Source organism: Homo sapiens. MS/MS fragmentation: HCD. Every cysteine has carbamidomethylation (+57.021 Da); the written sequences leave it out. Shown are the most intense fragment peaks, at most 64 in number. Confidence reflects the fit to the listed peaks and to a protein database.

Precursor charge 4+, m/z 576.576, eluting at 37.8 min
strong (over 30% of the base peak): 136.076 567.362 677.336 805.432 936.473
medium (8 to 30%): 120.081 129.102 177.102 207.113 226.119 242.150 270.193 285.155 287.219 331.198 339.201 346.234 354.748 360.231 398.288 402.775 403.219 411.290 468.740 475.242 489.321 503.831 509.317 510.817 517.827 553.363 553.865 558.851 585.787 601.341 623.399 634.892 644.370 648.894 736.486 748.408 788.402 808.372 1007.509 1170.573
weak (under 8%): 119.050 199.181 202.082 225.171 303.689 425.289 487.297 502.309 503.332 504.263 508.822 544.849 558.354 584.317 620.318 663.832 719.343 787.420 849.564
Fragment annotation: {"331.198": "y3 +PSK", "487.297": "y4 +R", "601.341": "y5 +N", "748.408": "y6 +F", "805.432": "y7 +G", "403.219": "y7++", "936.473": "y8 +M", "468.740": "y8++", "1007.509": "y9 +A", "504.263": "y9++", "1170.573": "y10 +Y", "585.787": "y10++", "663.832": "y12++ +GV", "270.193": "b2 +RL", "398.288": "b3 +K", "623.399": "b5 +PQ", "736.486": "b6 +L", "849.564": "b7 +L", "425.289": "b7++", "489.321": "b8++ +Q", "517.827": "b9++ +G", "567.362": "b10++ +V", "648.894": "b11++ +Y", "129.102": "y1-H2O", "584.317": "y5-NH3", "787.420": "y7-H2O", "788.402": "y7-NH3", "303.689": "b5-NH3++", "360.231": "b6-NH3++", "508.822": "b9-H2O++", "509.317": "b9-NH3++", "558.354": "b10-H2O++", "558.851": "b10-NH3++", "226.119": "internal-PQ", "242.150": "internal-QL", "285.155": "internal-QGV", "339.201": "internal-PQL", "475.242": "internal-GFNR", "120.081": "imm(F)", "136.076": "imm(Y)"}
Call: RLKPQLLQGVYAMGFNRPSK
Match probability: 0.99
PTMs: none | Calculated mass: 2302.2732 Da | Share of listed intensity explained: 73% | Cleavages seen: 15 of 19 | Observed mass: 2302.275 Da